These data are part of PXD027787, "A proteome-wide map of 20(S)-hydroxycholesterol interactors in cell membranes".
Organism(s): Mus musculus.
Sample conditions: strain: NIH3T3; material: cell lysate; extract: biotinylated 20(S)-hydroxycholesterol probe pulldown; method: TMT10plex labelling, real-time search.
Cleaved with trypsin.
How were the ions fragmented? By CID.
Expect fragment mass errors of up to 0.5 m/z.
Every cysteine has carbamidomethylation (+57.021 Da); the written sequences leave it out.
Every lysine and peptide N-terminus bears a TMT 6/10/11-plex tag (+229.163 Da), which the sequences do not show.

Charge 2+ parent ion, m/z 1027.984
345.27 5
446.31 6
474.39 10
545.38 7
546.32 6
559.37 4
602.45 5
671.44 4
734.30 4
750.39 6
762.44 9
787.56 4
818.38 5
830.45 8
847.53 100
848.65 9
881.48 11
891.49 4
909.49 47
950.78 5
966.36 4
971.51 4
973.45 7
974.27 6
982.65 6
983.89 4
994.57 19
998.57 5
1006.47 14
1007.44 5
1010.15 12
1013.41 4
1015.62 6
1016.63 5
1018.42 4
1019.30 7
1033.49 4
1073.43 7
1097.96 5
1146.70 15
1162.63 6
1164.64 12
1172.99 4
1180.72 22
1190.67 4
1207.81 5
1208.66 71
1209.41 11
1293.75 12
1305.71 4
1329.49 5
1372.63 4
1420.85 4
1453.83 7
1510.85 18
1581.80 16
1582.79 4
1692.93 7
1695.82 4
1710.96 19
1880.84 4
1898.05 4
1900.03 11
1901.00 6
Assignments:
- 750.39: y7
- 847.53: y8
- 1033.49: y9
- 1146.70: y10
- 1293.75: y11
- 1453.83: y12
- 1510.85: y13
- 1581.80: y14
- 1710.96: y15
- 345.27: b1
- 474.39: b2
- 545.38: b3
- 602.45: b4
- 762.44: b5
- 909.49: b6
- 1208.66: b8
- 1305.71: b9
- 1695.82: b13
- 1880.84: b15
- 830.45: y8-NH3
- 1015.62: y9-H2O
- 1692.93: y15-H2O
- 891.49: b6-H2O
- 1190.67: b8-H2O
- 446.31: a2
- 881.48: a6
- 994.57: a7
- 1180.72: a8
- 1019.30: p-H2O^2
- 848.65: y8 13C
- 1582.79: y14 13C
Interpretation: DEAGCFLWPGFGENAR
Chance of being right: 99%
Runners-up: none
PTMs: only the fixed ones
From protein: Phosphoenolpyruvate carboxykinase [GTP], mitochondrial (Pck2, Q3TDE6)
Measured neutral mass: 2053.953 Da
Order not shown by the fragments: G10-E13, N14-A15